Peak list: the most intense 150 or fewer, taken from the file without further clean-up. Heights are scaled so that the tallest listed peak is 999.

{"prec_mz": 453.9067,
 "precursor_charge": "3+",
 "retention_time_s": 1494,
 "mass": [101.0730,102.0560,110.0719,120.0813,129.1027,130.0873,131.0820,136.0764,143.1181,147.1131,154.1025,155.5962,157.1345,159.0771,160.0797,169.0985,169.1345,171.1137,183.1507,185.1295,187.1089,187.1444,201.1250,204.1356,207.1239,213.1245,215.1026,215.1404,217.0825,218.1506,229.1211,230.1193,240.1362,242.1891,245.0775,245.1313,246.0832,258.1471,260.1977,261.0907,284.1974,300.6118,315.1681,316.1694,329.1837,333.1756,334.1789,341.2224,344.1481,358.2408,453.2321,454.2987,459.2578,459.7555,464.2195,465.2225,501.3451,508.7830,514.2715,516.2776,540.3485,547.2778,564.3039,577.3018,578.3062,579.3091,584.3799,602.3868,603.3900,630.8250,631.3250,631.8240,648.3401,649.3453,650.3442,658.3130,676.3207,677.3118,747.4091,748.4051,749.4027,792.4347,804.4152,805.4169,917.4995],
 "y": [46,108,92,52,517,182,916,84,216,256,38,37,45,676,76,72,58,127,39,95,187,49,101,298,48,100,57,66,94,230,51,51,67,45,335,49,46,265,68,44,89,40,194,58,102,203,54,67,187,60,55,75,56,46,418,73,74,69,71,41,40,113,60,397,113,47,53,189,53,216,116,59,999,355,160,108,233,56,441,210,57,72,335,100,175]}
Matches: {"VDEVIKEAEEAK": 0.99}
Mods: none
Calculated mass: 1358.6929 Da
Precursor error: +3.9 ppm
Share of listed intensity explained: 28%
Observed mass: 1358.698 Da
Residues the ladder does not order: A8-E10
Peak annotations:
147.1131 y1
218.1506 y2
547.2778 y5
676.3207 y6
804.4152 y7
917.4995 y8
459.2578 y8++
508.7830 y9++
630.8250 y11++
215.1026 b2
344.1481 b3
129.1027 y1-H2O
130.0873 y1-NH3
201.1250 y2-NH3
329.1837 y3-H2O
658.3130 y6-H2O
564.3039 y10-H2O++
187.1089 a2
102.0560 imm E
459.7555 y8++ iso1
631.3250 y11++ iso1
631.8240 y11++ iso2
805.4169 y7 iso1

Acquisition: Sample species: Saccharomyces cerevisiae. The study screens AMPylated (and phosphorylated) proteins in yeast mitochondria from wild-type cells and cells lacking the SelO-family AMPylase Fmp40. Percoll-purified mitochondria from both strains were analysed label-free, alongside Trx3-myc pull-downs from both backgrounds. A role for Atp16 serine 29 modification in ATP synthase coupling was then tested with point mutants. Conditions of this sample: material: mitochondria; genotype: wild type; method: Orbitrap Exploris 480, DDA positive mode. Digestion: trypsin. MS2 fragmentation method: HCD.